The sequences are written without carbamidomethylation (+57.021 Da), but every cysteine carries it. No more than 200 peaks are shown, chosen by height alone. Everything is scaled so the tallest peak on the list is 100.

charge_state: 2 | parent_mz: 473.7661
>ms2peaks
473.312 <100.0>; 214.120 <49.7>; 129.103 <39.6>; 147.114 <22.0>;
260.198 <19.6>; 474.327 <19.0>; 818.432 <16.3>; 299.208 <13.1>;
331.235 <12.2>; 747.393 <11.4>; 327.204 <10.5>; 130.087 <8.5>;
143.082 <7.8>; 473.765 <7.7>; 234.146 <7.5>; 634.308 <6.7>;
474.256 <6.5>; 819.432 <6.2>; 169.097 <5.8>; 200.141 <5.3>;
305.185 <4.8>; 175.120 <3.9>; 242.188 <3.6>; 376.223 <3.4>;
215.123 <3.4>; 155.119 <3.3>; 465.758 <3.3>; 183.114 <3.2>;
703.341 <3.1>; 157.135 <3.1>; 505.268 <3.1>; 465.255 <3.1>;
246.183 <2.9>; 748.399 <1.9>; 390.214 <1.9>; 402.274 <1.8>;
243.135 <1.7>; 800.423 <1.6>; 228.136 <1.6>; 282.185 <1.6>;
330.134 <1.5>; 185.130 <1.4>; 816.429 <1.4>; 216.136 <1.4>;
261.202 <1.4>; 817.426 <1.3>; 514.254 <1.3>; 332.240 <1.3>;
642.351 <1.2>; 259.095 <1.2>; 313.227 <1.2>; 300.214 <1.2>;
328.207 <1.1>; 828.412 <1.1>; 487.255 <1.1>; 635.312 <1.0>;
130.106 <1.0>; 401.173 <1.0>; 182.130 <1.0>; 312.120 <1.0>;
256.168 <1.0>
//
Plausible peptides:
1. KAIEEAASK [0.99]
Modifications: none | Error: +4.8 ppm | Explained intensity: 37% | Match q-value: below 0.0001
Identified fragments:
* 147.114 = y1
* 234.146 = y2
* 305.185 = y3
* 376.223 = y4
* 505.268 = y5
* 634.308 = y6
* 747.393 = y7
* 818.432 = y8
* 200.141 = b2
* 313.227 = b3
* 642.351 = b6
* 800.423 = b8
* 129.103 = y1-H2O
* 130.087 = y1-NH3
* 216.136 = y2-H2O
* 487.255 = y5-H2O
* 182.130 = b2-H2O
* 183.114 = b2-NH3
* 465.255 = parent-NH3++
* 473.765 = parent++
* 312.120 = internal-EEA-H2O
* 330.134 = internal-EEA
* 401.173 = internal-EEAA
* 130.106 = y1-H2O isotope
* 465.758 = parent-NH3++ isotope
* 635.312 = y6 isotope
* 748.399 = y7 isotope
* 819.432 = y8 isotope

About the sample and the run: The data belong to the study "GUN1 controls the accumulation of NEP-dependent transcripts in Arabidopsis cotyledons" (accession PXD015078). Species of origin: Arabidopsis thaliana. Sample details: strain: Col-0; genotype: wild type; material: seedlings (cotyledons); treatment: lincomycin; time: 6 days after sowing; extract: soluble protein fraction. The enzyme used for digestion was trypsin. The instrument used was Q Exactive.